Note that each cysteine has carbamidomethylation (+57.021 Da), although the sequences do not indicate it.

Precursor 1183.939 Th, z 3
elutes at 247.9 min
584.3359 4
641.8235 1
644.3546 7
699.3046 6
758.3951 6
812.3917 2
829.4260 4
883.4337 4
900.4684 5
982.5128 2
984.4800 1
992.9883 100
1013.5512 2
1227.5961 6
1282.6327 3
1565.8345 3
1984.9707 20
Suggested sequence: IQTLQPQDCVVLAVPPQQFENMLAANPVLCR
ID confidence: fairly high
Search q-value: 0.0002
Source protein: Pyrroline-5-carboxylate reductase (proC, Q88GE6)
Precursor neutral mass: 3548.795 Da
Residues whose order the peaks leave open: I1-Q5, P6-V11, L12-V14, P15-M22, P27-R31
Peak assignments: y17²⁺ (992.9883) | y17 (1984.9707) | y5 (644.3546) | y6 (758.3951) | y8 (900.4684) | y7 (829.4260) | b5 (584.3359) | y8-NH3 (883.4337) | b14 (1565.8345) | b11 (1282.6327) | y9 (1013.5512) | y17-NH3²⁺ (984.4800)

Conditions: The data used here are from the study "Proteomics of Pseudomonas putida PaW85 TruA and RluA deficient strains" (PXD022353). Species: Pseudomonas putida KT2440. Experimental condition: strain: PaW85 (KT2440 isogenic); material: whole cells; genotype: truA deletion; medium: M9 glucose + casamino acids; time: mid-log phase. Proteins were proteolysed with trypsin. The mass spectrometer was LTQ Orbitrap XL.